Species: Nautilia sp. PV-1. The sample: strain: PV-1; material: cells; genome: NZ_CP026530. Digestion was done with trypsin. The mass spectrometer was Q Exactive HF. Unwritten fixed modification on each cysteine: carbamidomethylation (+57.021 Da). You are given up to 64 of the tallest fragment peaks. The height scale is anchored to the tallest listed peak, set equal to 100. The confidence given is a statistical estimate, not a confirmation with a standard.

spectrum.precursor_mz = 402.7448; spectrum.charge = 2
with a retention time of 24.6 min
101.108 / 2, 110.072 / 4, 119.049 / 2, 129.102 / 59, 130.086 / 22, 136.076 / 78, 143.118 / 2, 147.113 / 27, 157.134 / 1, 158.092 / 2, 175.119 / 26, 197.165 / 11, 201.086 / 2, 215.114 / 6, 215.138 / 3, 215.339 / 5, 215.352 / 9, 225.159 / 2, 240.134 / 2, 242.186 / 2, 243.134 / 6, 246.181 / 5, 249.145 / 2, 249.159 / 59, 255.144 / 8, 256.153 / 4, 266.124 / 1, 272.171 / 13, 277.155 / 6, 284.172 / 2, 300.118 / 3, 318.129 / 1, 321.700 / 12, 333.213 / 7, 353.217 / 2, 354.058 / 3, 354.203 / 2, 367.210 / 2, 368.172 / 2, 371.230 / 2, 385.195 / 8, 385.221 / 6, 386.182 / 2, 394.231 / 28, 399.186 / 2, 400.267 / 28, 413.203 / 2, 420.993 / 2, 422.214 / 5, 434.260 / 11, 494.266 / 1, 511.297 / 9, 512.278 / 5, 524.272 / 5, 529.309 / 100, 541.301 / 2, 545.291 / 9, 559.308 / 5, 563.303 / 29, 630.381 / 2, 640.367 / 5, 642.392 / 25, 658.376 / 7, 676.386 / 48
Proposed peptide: KLETSVK (0.99)
Elemental formula: C35H65N9O12 | Error: -0.3 ppm | Share of listed intensity explained: 37% | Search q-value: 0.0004 | Residues whose order the peaks leave open: none
What each peak is:
y1-18 129.102
y6 676.386
y5 563.303
p-17^2+ 394.231
y1 147.113
y1-17 130.086
y4 434.260
y5-18 545.291
b6 658.376
y3 333.213
y2 246.181
b6-18 640.367
b5 559.308
int ETS-18 300.118
b5-18 541.301
b3 371.230
b2-17 225.159
b3-17 354.203
b2 242.186
a6 630.381
b3-18 353.217
a1 101.108
int ETS 318.129